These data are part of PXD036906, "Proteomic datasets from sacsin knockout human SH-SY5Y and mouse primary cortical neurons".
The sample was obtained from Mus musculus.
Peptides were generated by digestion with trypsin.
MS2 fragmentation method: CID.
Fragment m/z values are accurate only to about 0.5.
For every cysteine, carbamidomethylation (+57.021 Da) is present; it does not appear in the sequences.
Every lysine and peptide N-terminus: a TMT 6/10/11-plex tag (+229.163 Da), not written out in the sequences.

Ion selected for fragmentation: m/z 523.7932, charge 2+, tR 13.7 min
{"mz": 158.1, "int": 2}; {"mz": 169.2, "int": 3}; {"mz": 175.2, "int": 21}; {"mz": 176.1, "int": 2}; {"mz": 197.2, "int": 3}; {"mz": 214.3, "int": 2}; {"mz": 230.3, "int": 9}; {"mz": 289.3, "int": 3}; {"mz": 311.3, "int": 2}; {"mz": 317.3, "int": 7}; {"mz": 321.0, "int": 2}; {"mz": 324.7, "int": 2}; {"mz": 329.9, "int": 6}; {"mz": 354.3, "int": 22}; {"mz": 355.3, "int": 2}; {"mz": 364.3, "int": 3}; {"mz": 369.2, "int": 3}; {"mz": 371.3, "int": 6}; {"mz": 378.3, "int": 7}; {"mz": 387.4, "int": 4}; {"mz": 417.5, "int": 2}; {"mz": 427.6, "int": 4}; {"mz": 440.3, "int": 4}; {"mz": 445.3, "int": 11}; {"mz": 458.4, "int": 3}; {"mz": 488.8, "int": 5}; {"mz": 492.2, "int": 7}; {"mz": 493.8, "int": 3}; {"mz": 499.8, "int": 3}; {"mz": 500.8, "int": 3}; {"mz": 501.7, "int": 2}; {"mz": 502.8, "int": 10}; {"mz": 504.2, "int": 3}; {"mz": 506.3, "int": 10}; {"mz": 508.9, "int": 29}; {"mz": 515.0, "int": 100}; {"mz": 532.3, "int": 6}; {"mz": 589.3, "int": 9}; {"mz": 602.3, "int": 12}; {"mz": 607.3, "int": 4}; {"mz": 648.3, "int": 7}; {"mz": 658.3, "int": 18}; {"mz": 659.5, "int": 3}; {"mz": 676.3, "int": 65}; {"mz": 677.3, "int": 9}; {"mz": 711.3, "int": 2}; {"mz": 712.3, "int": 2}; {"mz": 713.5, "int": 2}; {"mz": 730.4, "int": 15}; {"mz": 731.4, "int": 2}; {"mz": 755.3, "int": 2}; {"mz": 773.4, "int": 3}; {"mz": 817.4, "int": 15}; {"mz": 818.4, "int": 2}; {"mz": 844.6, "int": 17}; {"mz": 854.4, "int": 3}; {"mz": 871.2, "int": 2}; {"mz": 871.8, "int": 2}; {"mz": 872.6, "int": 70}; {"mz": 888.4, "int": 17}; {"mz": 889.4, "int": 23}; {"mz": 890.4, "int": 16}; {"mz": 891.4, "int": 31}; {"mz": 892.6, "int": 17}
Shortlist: {"SQSGSPVR": "high"}
Chemical formula: C40[13C]4H76N13[15N]O15
Precursor error: -0.1 ppm
Bonds covered: 7 of 7
Organism: Mus musculus
Measured neutral mass: 1045.572 Da
Annotated peaks:
- 158.1: y1-NH3
- 175.2: y1
- 289.3: a1
- 317.3: b1
- 354.3: y3-NH3
- 355.3: y3-NH3 13C
- 371.3: y3
- 440.3: y4-H2O
- 445.3: b2
- 458.4: y4
- 504.2: a3
- 515.0: p-H2O(2+)
- 532.3: b3
- 589.3: b4
- 602.3: y6
- 658.3: b5-H2O
- 676.3: b5
- 677.3: b5 13C
- 712.3: y7-H2O
- 730.4: y7
- 731.4: y7 13C
- 773.4: b6
- 854.4: b7-H2O
- 872.6: b7